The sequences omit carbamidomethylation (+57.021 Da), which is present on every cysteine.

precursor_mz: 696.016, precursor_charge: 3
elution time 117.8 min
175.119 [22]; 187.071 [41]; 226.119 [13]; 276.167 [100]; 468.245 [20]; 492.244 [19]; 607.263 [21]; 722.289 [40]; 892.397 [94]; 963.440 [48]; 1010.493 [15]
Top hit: ADAPQELLTALAGLDDTDTR (prob. 0.90)
Matched intensity: 96% | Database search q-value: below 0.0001 | Observed mass: 2085.026 Da
Fragment matches:
175.119 [22] y1; 187.071 [41] b2; 226.119 [13] int PQ; 276.167 [100] y2; 468.245 [20] int PQEL; 492.244 [19] y4; 607.263 [21] y5; 722.289 [40] y6; 892.397 [94] y8; 963.440 [48] y9; 1010.493 [15] unknown

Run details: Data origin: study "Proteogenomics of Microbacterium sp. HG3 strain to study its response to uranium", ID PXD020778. Sample organism: Microbacterium sp. Enzyme used for proteolysis: trypsin. The peptides were measured on Q Exactive HF.